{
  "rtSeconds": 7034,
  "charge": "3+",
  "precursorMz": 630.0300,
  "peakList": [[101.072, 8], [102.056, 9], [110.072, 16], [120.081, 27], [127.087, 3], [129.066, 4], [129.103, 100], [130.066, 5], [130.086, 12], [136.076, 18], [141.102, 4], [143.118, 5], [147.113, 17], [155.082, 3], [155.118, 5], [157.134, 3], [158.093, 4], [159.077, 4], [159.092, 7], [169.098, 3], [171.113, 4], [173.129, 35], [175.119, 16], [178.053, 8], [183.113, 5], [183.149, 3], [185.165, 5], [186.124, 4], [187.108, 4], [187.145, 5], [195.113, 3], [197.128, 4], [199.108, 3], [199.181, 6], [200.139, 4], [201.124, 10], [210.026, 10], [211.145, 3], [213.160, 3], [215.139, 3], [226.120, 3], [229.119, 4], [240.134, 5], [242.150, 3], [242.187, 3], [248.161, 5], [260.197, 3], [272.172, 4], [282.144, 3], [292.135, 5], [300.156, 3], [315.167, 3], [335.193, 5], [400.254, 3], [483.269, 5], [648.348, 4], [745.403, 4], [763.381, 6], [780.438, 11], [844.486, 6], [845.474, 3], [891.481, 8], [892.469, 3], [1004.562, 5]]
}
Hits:
1. SLKADLQKLKDELASTK (confidence 99%)
Modified residues: none
Elemental formula: C82H146N22O28
Theoretical neutral mass: 1887.0677 Da
Precursor error: +0.3 ppm
Explained intensity: 52%
Cleavages seen: 10 of 16
From protein: B-cell receptor-associated protein 31 (BCAP31, P51572)
Position in protein: 183-199
Species: Homo sapiens
Observed mass: 1887.068 Da
Residues the ladder does not order: S1-L2, D5-K8, E12-A14
Ion assignments:
129.103	y1-H2O
173.129	a2
147.113	y1
130.086	y1-NH3
780.438	y14++
201.124	b2
102.056	immonium E
101.072	immonium Q
891.481	y8
159.092	y3-H2O++
763.381	y7
844.486	y15++
335.193	y3
1004.562	y9
248.161	y2
183.113	b2-H2O
648.348	y6
300.156	int. ADL
315.167	int. KAD
400.254	b4

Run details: The specimen is from Homo sapiens. Sample conditions: material: peripheral blood mononuclear cells; treatment: inflammatory stimulation; extract: cytoplasmic protein fraction; method: Q Exactive, shotgun LC-MS/MS. Proteins were digested with trypsin. Fragmentation was done with HCD.